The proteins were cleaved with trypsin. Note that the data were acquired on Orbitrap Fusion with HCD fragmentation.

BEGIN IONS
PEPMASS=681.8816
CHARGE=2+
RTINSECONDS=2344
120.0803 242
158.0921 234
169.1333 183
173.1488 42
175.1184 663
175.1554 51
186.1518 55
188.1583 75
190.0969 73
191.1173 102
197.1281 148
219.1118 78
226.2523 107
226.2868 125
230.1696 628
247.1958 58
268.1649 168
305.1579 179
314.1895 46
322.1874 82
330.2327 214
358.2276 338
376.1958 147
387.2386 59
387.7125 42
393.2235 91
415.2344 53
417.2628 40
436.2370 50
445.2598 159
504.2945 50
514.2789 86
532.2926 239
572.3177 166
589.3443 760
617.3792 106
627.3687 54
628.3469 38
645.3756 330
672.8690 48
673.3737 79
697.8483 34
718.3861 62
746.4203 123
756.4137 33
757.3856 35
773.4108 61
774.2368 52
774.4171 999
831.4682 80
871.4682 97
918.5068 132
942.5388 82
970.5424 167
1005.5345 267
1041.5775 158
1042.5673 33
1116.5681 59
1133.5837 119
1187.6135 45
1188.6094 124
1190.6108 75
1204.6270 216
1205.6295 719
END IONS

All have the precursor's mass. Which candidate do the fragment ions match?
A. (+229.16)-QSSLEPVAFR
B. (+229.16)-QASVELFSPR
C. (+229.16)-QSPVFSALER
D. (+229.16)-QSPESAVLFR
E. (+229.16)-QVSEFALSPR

Answer: A ((+229.16)-QSSLEPVAFR). The counts of b and y ions that match are 16 for A, 3 for B, 5 for C, 7 for D and 4 for E.

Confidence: 0.99
Annotation:
mz,ion
774.4171,b5
589.3443,y5
175.1184,y1
230.1696,intact tag
358.2276,b1
645.3756,b4
1005.5345,y9
120.0803,F immonium
532.2926,b3
158.0921,y1-NH3
330.2327,a1
169.1333,PV-CO internal
305.1579,y2-NH3
268.1649,PVA internal
970.5424,b7
572.3177,y5-NH3
445.2598,b2
1041.5775,b8
197.1281,PV internal
376.1958,y3-NH3
918.5068,y8
746.4203,a5
617.3792,a4
191.1173,AF-CO internal
871.4682,b6
393.2235,y3
514.2789,b3-H2O
322.1874,y2
942.5388,a7
831.4682,y7
673.3737,p-NH3^2
219.1118,AF internal
718.3861,y6
627.3687,b4-H2O
415.2344,PVAF internal
504.2945,a3
672.8690,p-H2O^2
417.2628,a2
628.3469,b4-NH3
757.3856,b5-NH3
756.4137,b5-H2O